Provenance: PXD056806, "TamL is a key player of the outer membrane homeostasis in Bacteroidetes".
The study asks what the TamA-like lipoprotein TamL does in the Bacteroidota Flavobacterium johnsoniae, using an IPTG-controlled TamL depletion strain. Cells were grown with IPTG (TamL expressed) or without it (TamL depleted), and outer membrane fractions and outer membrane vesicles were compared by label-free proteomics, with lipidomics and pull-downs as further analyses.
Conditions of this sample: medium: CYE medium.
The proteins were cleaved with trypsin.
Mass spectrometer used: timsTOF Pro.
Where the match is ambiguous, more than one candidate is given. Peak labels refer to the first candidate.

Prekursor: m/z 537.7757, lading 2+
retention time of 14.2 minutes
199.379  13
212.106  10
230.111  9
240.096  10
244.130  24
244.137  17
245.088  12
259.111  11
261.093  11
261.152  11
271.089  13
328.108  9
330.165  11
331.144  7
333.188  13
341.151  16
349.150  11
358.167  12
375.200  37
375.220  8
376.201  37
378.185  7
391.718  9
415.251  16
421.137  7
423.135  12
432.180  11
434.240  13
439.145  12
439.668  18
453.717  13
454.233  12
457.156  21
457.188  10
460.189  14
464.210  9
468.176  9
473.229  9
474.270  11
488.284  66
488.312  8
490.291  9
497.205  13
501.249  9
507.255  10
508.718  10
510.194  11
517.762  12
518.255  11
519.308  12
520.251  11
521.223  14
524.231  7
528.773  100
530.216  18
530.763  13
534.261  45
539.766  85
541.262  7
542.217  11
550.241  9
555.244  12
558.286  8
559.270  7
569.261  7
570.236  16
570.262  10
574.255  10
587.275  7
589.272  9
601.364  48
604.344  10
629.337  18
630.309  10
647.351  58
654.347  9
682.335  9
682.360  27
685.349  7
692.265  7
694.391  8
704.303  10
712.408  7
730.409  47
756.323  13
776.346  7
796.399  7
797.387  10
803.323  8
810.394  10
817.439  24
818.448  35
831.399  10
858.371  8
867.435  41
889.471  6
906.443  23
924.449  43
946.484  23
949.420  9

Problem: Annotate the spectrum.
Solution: {"261.152": "y(2)", "375.200": "y(3)", "488.284": "y(4)", "601.364": "y(5)", "730.409": "y(6)", "817.439": "y(7)", "946.484": "y(8)", "587.275": "b(5)", "244.130": "y(2)-NH3", "358.167": "y(3)-NH3", "712.408": "y(6)-H2O", "240.096": "b(2)-H2O", "328.108": "b(3)-NH3", "457.156": "b(4)-NH3", "569.261": "b(5)-H2O", "570.236": "b(5)-NH3", "682.335": "b(6)-H2O", "796.399": "b(7)-H2O", "230.111": "a(2)", "559.270": "a(5)", "528.773": "p-H2O++", "330.165": "int SEL"}

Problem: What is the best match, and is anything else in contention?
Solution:
#1 QESELINNK | 99%

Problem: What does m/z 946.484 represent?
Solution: That peak, m/z 946.484, is y(8): the last 8 residues (ESELINNK), charge 1+.